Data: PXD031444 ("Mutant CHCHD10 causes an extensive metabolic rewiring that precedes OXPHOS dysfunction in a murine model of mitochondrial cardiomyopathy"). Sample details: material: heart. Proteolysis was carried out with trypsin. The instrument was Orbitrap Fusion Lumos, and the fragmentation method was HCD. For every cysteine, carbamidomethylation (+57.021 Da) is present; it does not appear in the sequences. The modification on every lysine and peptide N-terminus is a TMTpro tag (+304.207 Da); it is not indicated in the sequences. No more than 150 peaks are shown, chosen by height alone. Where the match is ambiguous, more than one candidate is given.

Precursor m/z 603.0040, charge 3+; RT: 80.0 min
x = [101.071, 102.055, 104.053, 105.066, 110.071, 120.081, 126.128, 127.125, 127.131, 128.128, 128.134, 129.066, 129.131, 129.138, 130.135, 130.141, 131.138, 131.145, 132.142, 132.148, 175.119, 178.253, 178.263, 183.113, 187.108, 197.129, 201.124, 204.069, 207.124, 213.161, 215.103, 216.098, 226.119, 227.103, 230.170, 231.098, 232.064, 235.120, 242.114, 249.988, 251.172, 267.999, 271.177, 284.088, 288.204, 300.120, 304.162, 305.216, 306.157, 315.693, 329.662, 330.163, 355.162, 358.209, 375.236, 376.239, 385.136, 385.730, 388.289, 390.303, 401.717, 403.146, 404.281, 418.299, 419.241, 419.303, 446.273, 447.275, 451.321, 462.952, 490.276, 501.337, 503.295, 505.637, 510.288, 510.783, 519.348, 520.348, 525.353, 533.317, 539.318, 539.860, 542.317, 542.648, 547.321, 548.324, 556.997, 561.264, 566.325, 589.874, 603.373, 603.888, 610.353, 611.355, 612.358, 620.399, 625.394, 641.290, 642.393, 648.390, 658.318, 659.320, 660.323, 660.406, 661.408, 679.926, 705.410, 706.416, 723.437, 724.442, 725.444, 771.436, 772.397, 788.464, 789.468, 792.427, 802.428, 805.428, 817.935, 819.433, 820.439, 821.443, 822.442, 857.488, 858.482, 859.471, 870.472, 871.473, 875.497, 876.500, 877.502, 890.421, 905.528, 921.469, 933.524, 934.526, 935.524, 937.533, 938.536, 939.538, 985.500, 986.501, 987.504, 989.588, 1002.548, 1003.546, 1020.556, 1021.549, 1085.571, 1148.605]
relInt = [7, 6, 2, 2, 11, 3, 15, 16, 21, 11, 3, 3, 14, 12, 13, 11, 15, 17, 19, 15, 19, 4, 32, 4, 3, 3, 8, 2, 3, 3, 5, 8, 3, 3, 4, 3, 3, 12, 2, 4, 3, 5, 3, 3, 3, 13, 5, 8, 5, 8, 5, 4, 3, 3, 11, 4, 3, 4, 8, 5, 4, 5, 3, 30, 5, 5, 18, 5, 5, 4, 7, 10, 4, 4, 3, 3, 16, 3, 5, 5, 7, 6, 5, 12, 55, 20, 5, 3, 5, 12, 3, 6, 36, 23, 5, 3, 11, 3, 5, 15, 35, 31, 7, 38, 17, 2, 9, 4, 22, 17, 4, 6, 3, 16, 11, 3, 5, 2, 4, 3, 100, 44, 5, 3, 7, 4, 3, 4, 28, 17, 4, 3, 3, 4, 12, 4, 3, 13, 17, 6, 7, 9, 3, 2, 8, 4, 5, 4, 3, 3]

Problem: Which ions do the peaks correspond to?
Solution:
- 175.119: y1 +R
- 304.162: y2 +E
- 561.264: y4 +QE
- 658.318: y5 +P
- 329.662: y5 2+
- 870.472: y7 +VI
- 985.500: y8 +D
- 539.318: b2 +SF
- 610.353: b3 +A
- 723.437: b4 +I
- 937.533: b6 +VD
- 641.290: y5-NH3
- 101.071: immonium Q
- 102.055: immonium E
- 120.081: immonium F
- 305.216: intact tag
- 126.128: reporter
- 127.125: reporter
- 127.131: reporter
- 128.128: reporter
- 128.134: reporter
- 129.131: reporter
- 129.138: reporter
- 130.135: reporter
- 130.141: reporter
- 131.138: reporter
- 131.145: reporter
- 132.142: reporter
- 132.148: reporter
- 330.163: y5 2+ isotope
- 611.355: b3 isotope
- 612.358: b3 2nd isotope
- 659.320: y5 isotope
- 660.323: y5 2nd isotope
- 724.442: b4 isotope
- 725.444: b4 2nd isotope
- 871.473: y7 isotope

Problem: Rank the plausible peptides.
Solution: SFAIVDVIPQEER (0.99)
Further peaks fit a co-eluting peptide: ITEGDLSQLTASIR, 3+, precursor 603.34. Ions: y2 288.204, y3 375.236, y4 446.273, b2 519.348, y5 547.321, b3 648.390, y6 660.406, b4 705.410, y7 788.464, b5 820.439, y8 875.497, b6 933.524, b7 1020.556